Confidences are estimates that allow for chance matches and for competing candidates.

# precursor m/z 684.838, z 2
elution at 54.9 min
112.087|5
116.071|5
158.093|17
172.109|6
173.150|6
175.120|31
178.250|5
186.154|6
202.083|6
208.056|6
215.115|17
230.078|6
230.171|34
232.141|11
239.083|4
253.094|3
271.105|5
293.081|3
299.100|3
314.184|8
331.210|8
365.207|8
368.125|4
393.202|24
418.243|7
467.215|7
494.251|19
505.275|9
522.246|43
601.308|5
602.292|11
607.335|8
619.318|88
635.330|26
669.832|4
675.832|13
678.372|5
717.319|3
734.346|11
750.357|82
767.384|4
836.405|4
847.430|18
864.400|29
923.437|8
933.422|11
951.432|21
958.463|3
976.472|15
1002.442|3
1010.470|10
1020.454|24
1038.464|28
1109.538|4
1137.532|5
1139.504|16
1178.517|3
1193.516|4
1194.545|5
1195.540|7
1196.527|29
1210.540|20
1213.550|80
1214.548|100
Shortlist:
1) (tmt)-M(diox)EIDNSSVGR: 90%
Modifications: a TMT 6/10/11-plex tag on the N-terminus and dioxidation on M1; Molecular formula: C51[13C]4H94N15[15N]O22S; Theoretical neutral mass: 1367.6554 Da; Share of listed intensity explained: 67%
Labelled peaks: 112.087 -> imm(R-17), 158.093 -> y1-17, 175.120 -> y1, 202.083 -> internal NS, 215.115 -> y2-17, 230.078 -> internal DN, 230.171 -> cleaved tag, 232.141 -> y2, 314.184 -> y3-17, 331.210 -> y3, 365.207 -> a1, 393.202 -> b1, 418.243 -> y4, 494.251 -> a2, 505.275 -> y5, 522.246 -> b2, 601.308 -> y6-18, 602.292 -> y6-17, 607.335 -> a3, 619.318 -> y6, 635.330 -> b3, 675.832 -> precursor-18^2, 717.319 -> y7-17, 734.346 -> y7, 750.357 -> b4, 836.405 -> a5, 847.430 -> y8, 864.400 -> b5, 923.437 -> a6, 933.422 -> b6-18, 951.432 -> b6, 958.463 -> y9-18, 976.472 -> y9, 1010.470 -> a7, 1020.454 -> b7-18, 1038.464 -> b7, 1109.538 -> a8, 1137.532 -> b8, 1194.545 -> b9

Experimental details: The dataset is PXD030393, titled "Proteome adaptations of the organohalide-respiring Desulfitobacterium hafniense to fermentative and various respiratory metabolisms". Source species: Desulfitobacterium hafniense DCB-2. The sample: strain: DCB-2; material: cells; extract: OFF-Gel peptide fraction; fraction: 01. The protease used was trypsin. Instrument: Orbitrap Fusion Lumos, HCD.